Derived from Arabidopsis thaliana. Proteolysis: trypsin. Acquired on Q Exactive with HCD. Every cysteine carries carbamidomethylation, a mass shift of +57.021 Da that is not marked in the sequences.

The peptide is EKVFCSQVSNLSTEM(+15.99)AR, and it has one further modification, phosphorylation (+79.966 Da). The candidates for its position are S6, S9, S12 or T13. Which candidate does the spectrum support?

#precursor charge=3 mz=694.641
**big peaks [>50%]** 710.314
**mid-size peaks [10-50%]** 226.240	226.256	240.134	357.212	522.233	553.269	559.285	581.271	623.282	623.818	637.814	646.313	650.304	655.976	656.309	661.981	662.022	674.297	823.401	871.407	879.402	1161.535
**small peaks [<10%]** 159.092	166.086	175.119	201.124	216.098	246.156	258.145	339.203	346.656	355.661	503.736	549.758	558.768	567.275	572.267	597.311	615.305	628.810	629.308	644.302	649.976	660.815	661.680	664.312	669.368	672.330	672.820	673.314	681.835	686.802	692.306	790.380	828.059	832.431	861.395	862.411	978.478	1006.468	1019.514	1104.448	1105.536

The assignment to S9 agrees with b7 at 879.402, b8 at 978.478 and y9 at 1104.448, while the assignment to S6 does not. The ion evidence from b11^2 at 686.802, y6 at 710.314 and y7 at 823.401 matches a modified S9 and not a modification on S12. Judged by y5 at 623.282, y6 at 710.314 and y7 at 823.401, the fit is to S9 and not to T13. With the modification at S9, the peptide reads EKVFCSQVS(+79.97)NLSTEM(+15.99)AR.

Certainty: 99%
Interpreted peaks: y1 at 175.119; y2 at 246.156; y4 at 522.233; y5 at 623.282; y6 at 710.314; y6^2 at 355.661; y7 at 823.401; y9 at 1104.448; b2 at 258.145; b3 at 357.212; b5 at 664.312; b7 at 879.402; b8 at 978.478; b11^2 at 686.802; y5-CH4SO at 559.285; y6-CH4SO at 646.313; y6-H2O at 692.306; y6-H2O^2 at 346.656; y9-H3PO4 at 1006.468; y9-H3PO4^2 at 503.736; y10-H3PO4 at 1105.536; y10-H3PO4^2 at 553.269; y12-H3PO4^2 at 660.815; b2-H2O at 240.134; b3-H2O at 339.203; b7-H2O at 861.395; b10-H3PO4 at 1161.535; b10-H3PO4^2 at 581.271; b11-H3PO4^2 at 637.814; precursor-H3PO4^3 at 661.981; int. LS at 201.124; int. SQ at 216.098